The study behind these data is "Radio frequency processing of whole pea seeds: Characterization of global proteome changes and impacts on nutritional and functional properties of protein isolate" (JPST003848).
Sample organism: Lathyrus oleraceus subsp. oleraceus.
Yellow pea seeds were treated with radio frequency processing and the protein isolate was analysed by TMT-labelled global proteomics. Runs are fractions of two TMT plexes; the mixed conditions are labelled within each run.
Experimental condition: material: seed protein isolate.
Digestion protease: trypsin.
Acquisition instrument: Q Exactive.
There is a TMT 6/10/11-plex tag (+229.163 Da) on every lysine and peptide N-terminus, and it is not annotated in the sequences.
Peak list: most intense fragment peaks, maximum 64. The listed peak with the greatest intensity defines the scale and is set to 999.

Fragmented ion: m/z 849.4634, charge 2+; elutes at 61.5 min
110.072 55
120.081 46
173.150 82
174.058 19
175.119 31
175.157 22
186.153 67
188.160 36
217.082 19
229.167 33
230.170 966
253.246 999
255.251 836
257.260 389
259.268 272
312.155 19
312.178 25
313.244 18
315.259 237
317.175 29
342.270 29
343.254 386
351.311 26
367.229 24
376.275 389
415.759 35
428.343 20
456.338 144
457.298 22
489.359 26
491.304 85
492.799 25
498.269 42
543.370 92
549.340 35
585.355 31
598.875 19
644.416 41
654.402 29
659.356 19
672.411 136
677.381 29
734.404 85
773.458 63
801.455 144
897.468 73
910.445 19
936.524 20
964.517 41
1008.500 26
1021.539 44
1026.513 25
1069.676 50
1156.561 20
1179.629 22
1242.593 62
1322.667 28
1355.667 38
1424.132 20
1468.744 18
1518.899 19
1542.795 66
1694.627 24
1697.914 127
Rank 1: ILSEEYGWDK
Confidence: 99%
PTMs: only the fixed ones
Formula: C73[13C]8H122N14[15N]2O23
Explained intensity: 48%
Observed mass: 1696.912 Da
Fragment assignments:
ion	m/z
cleaved tag	230.17
a1+	315.26
b1+	343.25
y1+	376.28
a2+	428.34
b2+	456.34
y2+	491.30
b3+	543.37
a4+	644.42
b4-H2O+	654.40
b4+	672.41
y3+	677.38
y4+	734.40
a5+	773.46
b5+	801.46
y5+	897.47
a6+	936.52
b6+	964.52
y6-H2O+	1008.50
b7+	1021.54
y6+	1026.51
y8+	1242.59
y9+	1355.67
p+	1697.91